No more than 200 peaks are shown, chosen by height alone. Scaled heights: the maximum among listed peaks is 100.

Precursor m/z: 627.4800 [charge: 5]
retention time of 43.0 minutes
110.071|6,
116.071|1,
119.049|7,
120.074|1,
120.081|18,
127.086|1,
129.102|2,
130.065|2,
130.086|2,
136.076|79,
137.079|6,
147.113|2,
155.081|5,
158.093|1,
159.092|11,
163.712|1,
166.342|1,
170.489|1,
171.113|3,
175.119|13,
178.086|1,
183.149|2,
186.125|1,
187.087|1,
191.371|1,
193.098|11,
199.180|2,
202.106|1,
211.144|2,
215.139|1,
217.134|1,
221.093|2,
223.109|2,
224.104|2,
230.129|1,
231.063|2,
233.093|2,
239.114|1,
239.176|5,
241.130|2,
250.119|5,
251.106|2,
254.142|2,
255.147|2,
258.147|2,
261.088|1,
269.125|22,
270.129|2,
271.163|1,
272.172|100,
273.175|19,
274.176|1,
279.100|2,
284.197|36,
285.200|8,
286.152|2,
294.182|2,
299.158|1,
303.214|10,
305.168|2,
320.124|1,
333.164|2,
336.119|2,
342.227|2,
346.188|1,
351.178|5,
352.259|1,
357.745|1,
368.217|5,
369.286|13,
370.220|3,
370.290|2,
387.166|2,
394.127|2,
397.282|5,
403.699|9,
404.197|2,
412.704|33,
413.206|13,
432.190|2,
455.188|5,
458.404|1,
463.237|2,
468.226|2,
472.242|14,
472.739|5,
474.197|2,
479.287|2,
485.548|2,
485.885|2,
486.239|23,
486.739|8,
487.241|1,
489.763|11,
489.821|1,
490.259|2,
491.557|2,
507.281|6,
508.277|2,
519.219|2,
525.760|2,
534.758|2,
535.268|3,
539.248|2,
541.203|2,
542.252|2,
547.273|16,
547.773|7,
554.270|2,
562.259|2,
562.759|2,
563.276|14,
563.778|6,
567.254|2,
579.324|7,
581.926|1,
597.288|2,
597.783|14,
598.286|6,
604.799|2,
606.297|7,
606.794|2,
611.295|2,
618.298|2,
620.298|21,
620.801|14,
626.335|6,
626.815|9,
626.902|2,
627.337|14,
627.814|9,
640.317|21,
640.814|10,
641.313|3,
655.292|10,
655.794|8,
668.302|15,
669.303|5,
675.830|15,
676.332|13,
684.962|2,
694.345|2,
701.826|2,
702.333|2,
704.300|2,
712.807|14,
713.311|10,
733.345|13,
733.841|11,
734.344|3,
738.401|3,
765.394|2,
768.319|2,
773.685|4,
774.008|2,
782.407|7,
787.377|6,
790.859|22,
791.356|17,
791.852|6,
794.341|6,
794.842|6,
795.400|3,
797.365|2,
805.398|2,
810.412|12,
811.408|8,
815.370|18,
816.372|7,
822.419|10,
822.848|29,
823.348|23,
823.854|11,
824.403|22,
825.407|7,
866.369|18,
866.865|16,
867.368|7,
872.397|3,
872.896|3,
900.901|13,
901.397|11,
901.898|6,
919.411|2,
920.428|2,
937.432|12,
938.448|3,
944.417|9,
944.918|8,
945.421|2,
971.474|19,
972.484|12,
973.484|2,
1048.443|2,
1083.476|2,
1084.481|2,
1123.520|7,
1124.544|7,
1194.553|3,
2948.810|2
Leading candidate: RNVHTTDFPGNYSGYDDAWDQDRFEK, 99%
PTMs: none | Theoretical neutral mass: 3132.3598 Da | Mass error: +1.2 ppm | Share of listed intensity explained: 47% | Taxon: Homo sapiens | Neutral mass: 3132.364 Da | Order not fixed by the main ion series: R1-V3, T5-D7, R23-E25
What each peak is: y1+ = 147.113, y4+ = 579.324, y5+ = 694.345, y6+ = 822.419, y7+ = 937.432, y8+ = 1123.520, y8++ = 562.259, y9+ = 1194.553, y9++ = 597.783, y10++ = 655.292, y11++ = 712.807, y12++ = 794.341, y13++ = 822.848, y14++ = 866.369, b3+ = 370.220, b4+ = 507.281, b4++ = 254.142, b7+ = 824.403, b7++ = 412.704, b8+ = 971.474, b8++ = 486.239, b9++ = 534.758, b10++ = 563.276, b11++ = 620.298, b12++ = 701.826, b12+++ = 468.226, y1-H2O+ = 129.102, y1-NH3+ = 130.086, y2-H2O+ = 258.147, y6-NH3+ = 805.398, y7-H2O+ = 919.411, y11-NH3++ = 704.300, b6-H2O++ = 346.188, b7-H2O++ = 403.699, b9-H2O++ = 525.760, b10-H2O++ = 554.270, b11-H2O++ = 611.295, a3+ = 342.227, a4+ = 479.287, PG-CO internal = 127.086, PG internal = 155.081, GY-CO internal = 193.098, GY internal = 221.093, DD internal = 231.063, HT internal = 239.114, PGN internal = 269.125, YD internal = 279.100, GYD internal = 336.119, NVH internal = 351.178, YDD internal = 394.127, PGNY internal = 432.190, HTTD internal = 455.188, PGNYS internal = 519.219, Imm-H = 110.071, Imm-F = 120.081, Imm-Y = 136.076, Imm-W = 159.092, Imm-Y iso1 = 137.079, PGN internal iso1 = 270.129, b7-H2O++ iso1 = 404.197, b7++ iso1 = 413.206, b8++ iso1 = 486.739, b8++ iso2 = 487.241, y8++ iso1 = 562.759, b10++ iso1 = 563.778, y9++ iso1 = 598.286, b11++ iso1 = 620.801, y10++ iso1 = 655.794, b12++ iso1 = 702.333, y11++ iso1 = 713.311, y12++ iso1 = 794.842, y13++ iso1 = 823.348, y13++ iso2 = 823.854, b7+ iso1 = 825.407, y14++ iso1 = 866.865, y14++ iso2 = 867.368, b8+ iso1 = 972.484, b8+ iso2 = 973.484

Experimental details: Sample: Homo sapiens. Tandem mass spectra were obtained by HCD.